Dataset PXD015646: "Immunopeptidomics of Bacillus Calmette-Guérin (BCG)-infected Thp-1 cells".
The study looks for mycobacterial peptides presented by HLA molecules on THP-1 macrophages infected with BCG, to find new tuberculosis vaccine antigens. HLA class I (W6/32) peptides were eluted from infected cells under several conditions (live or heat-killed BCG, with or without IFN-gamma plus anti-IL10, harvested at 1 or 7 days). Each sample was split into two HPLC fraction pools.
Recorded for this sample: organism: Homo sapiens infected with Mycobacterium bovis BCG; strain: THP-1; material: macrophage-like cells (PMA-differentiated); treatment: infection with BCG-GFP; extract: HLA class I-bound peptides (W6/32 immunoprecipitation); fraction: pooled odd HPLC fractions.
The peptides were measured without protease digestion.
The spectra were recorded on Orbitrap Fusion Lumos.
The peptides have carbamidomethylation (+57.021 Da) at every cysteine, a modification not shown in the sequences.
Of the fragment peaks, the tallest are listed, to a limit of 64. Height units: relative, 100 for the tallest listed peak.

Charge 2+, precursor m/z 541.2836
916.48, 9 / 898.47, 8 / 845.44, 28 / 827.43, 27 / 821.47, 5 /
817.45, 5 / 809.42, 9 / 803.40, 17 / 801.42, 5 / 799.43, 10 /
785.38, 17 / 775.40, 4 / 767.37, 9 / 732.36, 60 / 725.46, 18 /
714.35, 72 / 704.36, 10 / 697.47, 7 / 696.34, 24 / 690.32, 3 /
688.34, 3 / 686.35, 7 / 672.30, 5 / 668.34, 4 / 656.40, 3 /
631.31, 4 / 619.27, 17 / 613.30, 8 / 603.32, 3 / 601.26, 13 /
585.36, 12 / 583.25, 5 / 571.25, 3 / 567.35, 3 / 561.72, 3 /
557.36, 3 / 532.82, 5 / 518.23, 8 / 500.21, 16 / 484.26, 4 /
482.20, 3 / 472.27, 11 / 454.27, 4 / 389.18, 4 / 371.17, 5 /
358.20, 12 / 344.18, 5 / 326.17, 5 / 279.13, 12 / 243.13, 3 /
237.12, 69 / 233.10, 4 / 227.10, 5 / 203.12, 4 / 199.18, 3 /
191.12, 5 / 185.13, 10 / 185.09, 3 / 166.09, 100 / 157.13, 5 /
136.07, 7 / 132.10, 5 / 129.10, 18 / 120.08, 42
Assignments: 166.09 (y1), 237.12 (y2), 821.47 (y7), 389.18 (b3), 518.23 (b4), 619.27 (b5), 732.36 (b6), 845.44 (b7), 916.48 (b8), 371.17 (b3-H2O), 500.21 (b4-H2O), 601.26 (b5-H2O), 714.35 (b6-H2O), 827.43 (b7-H2O), 898.47 (b8-H2O), 233.10 (a2), 704.36 (a6), 817.45 (a7), 157.13 (internal IA-CO), 185.13 (internal IA), 326.17 (internal ETI-H2O), 344.18 (internal ETI), 472.27 (internal KETI), 120.08 (imm(F))
Interpretation: EMKETIIAF - 99%
Modified residues: none; Precursor mass error: +0.1 ppm; Bonds covered: 7 of 8; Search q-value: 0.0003; Source protein: Eukaryotic translation initiation factor 3 subunit B (EIF3B, P55884); Neutral mass: 1080.553 Da